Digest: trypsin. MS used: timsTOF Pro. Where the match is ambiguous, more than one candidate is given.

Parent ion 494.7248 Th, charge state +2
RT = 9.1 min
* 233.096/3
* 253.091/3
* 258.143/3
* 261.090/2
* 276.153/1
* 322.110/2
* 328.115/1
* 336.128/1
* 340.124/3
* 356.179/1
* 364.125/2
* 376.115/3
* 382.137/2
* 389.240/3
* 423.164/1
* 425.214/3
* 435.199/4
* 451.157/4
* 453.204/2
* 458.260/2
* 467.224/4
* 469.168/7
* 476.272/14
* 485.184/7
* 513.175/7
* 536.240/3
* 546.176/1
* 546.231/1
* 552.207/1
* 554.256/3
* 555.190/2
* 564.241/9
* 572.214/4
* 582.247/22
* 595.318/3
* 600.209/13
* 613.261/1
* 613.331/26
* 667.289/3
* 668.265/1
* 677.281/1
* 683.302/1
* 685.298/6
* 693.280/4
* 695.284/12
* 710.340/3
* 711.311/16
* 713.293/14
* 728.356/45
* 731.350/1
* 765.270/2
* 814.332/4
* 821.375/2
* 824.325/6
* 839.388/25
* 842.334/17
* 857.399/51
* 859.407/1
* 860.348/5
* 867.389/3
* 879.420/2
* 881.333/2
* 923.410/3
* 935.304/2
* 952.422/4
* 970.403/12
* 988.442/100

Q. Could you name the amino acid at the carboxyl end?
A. Residue: lysine (K).

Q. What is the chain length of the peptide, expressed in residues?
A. Length: 8 residues.

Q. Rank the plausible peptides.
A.
* MEDHSLEK (confidence 99%)

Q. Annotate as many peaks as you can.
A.
- precursor, 988.44
- y7, 857.40
- y6, 728.36
- y5, 613.33
- y7-H2O, 839.39
- b7, 842.33
- b6, 713.29
- y4, 476.27
- b5, 600.21
- b6-H2O, 695.28
- a4, 485.18
- internal-EDHS, 469.17
- b4, 513.18
- a6, 685.30
- b7-H2O, 824.33
- a5, 572.21
- internal-HSLE, 467.22
- a2, 233.10
- y3, 389.24
- y5-H2O, 595.32
- internal-DHS, 340.12
- b3, 376.12
- y6-H2O, 710.34
- y2-H2O, 258.14
- internal-DH, 253.09
- b2, 261.09
- y4-H2O, 458.26
- internal-EDH, 382.14
- internal-EDH-H2O, 364.13
- y2, 276.15

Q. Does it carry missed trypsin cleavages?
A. None were missed.

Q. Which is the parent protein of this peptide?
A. Putative membrane protein (SAMN05444388_101250, A0A1M5G5D1), residues 1 to 8; it is shared, with other genes numbering 1.

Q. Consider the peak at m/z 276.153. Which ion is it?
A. m/z 276.153 is identified as y2, representing the last 2 residues (EK), charge 1+.

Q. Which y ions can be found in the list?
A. y2, y3, y4, y5, y6 and y7.